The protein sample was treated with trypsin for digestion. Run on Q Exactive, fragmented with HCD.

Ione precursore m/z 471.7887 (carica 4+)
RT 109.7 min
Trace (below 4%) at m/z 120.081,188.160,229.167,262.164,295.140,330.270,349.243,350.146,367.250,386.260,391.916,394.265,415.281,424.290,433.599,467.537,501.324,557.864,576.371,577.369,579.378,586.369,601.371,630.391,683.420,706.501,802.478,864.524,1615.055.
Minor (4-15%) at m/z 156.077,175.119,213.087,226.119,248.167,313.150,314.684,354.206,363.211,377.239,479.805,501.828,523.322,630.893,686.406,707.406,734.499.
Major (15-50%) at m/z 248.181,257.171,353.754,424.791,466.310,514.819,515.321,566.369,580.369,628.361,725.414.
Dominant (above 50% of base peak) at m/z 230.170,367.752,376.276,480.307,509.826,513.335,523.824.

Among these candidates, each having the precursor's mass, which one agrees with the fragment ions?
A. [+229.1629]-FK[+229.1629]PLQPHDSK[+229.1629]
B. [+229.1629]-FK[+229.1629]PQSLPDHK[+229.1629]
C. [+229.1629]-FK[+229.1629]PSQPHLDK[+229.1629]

It is B, [+229.1629]-FK[+229.1629]PQSLPDHK[+229.1629]. The number of matched b and y ions is 4 for A, 14 for B and 5 for C.

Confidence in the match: secure
Fragment annotation:
376.276,y1
513.335,y2
257.171,y2++
628.361,y3
314.684,y3++
725.414,y4
363.211,y4++
377.239,b1
734.499,b2
367.752,b2++
480.307,b4++
523.824,b5++
580.369,b6++
686.406,b8++
707.406,y4-H2O
354.206,y4-H2O++
514.819,b5-H2O++
349.243,a1
706.501,a2
213.087,PD internal
226.119,PQ internal
295.140,PQS-H2O internal
313.150,PQS internal
350.146,PDH internal
120.081,immonium F
230.170,tag ion
515.321,b5-H2O++ iso1